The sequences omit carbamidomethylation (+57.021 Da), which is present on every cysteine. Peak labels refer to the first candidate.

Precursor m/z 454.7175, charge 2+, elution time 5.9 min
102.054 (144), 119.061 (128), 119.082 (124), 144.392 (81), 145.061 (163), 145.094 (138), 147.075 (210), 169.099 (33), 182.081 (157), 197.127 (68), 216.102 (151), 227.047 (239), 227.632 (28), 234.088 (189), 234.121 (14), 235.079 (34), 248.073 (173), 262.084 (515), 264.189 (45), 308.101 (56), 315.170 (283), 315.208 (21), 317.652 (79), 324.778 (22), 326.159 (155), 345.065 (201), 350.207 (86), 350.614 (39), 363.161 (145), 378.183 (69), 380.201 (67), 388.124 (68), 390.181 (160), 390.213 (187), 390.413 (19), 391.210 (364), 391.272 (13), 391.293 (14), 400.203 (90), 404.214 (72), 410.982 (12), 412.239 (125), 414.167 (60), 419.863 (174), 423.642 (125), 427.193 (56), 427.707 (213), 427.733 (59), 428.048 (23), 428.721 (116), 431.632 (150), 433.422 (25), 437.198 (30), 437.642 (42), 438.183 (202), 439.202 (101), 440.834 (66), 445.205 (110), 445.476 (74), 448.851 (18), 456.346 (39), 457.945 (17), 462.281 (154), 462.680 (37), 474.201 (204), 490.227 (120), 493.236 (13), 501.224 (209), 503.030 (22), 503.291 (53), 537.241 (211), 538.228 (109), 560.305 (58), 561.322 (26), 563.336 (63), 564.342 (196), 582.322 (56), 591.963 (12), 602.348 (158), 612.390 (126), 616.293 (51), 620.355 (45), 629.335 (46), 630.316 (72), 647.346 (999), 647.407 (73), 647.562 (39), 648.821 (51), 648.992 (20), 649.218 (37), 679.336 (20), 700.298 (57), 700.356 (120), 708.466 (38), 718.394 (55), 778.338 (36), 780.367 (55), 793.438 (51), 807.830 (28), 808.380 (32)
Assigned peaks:
647.35,y6
262.08,b2
315.17,y6-H2O(2+)
234.09,a2
390.21,y3
630.32,y6-NH3
388.12,b4-H2O
560.31,y5
503.29,y4
629.34,y6-H2O
Candidates: {"TCSGLTNR": "98%"}
Mods: only the fixed ones; Theoretical neutral mass: 907.4182 Da; Mass error: +2.5 ppm; Explained intensity: 24%; Bond coverage: 4 of 7; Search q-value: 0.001; Taxon: Homo sapiens; Precursor neutral mass: 907.420 Da

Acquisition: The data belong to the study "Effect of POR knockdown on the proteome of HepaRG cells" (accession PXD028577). In terms of species, the sample is from Homo sapiens. Conditions of this sample: strain: HepaRG; material: differentiated HepaRG cells. Peptides were generated by digestion with trypsin. Spectra from 6550 iFunnel Q-TOF LC/MS.